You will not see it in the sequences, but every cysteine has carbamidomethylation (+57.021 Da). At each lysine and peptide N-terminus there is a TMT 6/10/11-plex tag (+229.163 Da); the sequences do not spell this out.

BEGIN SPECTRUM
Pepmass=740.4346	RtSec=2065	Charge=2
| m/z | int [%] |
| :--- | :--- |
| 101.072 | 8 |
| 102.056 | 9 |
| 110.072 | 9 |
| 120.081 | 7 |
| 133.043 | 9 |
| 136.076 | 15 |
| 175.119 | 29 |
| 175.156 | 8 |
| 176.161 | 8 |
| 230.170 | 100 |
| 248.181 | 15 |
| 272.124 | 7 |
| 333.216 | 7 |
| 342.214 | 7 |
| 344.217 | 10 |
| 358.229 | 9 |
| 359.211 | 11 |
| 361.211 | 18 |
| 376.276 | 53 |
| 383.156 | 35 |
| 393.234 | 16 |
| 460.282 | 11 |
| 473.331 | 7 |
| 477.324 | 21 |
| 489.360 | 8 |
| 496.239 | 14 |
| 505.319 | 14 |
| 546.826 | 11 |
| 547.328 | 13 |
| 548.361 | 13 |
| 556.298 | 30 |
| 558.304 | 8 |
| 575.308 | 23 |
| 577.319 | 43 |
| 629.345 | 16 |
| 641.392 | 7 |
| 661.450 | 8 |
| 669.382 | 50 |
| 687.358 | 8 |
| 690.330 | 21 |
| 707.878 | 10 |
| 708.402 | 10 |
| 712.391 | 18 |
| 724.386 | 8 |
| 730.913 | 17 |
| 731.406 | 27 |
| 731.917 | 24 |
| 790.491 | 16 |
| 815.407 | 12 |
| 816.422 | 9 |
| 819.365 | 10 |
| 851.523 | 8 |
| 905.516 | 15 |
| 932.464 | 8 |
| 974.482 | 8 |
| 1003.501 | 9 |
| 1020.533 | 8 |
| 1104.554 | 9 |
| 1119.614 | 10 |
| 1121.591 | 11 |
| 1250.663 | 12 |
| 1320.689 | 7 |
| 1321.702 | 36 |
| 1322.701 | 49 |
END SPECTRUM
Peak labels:
376.276	y_1
489.360	y_2
851.523	y_5
344.217	b_1
629.345	b_4
974.482	b_7-NH3
731.917	prec-NH3²⁺
101.072	imm(Q)
136.076	imm(Y)
230.170	whole tag
Top candidate: NLGDQYALK (tentative, 50%)
Precursor neutral mass: 1478.855 Da

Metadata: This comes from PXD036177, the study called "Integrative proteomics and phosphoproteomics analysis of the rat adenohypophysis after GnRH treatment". The material is from Rattus norvegicus. Experimental condition: material: adenohypophysis; multiplexed conditions: negative control and GnRH (gonadorelin) treated. Proteins were subjected to digestion with trypsin. Data were collected with HCD fragmentation on Q Exactive HF.